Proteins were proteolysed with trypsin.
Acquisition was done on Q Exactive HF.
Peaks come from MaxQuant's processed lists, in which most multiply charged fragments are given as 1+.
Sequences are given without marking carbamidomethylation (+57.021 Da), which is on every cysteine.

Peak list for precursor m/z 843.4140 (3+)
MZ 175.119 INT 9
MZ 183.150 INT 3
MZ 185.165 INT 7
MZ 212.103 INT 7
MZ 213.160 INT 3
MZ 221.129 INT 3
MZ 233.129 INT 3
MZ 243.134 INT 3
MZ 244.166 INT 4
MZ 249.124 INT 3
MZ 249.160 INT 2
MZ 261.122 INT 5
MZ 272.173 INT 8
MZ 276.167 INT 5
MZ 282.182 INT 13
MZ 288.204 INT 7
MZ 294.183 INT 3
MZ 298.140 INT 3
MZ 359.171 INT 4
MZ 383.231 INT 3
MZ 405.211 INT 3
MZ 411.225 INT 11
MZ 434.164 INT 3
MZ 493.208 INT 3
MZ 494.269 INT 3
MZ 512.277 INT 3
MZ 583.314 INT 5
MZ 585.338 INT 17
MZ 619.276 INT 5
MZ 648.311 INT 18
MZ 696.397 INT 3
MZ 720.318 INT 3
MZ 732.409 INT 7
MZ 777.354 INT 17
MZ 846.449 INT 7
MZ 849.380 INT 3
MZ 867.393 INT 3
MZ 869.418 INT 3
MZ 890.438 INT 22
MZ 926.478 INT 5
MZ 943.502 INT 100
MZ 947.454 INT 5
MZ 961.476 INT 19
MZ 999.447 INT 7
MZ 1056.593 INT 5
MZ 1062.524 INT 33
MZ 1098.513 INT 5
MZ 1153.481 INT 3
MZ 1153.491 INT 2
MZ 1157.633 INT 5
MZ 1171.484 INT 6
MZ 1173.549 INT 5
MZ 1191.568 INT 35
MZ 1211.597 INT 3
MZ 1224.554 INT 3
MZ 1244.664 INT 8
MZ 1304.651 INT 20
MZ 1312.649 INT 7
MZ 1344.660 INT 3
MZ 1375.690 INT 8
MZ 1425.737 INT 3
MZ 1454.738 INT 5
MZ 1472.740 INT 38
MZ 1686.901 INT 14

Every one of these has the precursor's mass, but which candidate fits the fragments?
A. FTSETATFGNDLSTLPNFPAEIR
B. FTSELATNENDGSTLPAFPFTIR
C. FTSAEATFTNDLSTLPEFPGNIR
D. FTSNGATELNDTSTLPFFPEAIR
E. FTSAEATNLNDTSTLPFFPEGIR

A = FTSETATFGNDLSTLPNFPAEIR. How many b and y ions match? 11 for A, 3 for B, 4 for C, 5 for D and 4 for E.

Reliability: near certain
Fragment annotation: {"175.119": "y1", "221.129": "a2", "249.124": "b2", "288.204": "y2", "298.140": "PAE internal", "359.171": "PNF internal", "411.225": "PAEI internal", "585.338": "y5", "619.276": "b6-H2O", "720.318": "b7-H2O", "732.409": "y6", "846.449": "y7", "867.393": "b8-H2O", "926.478": "y8-NH3", "943.502": "y8", "1056.593": "y9", "1153.481": "b11-H2O", "1157.633": "y10", "1171.484": "b11", "1244.664": "y11"}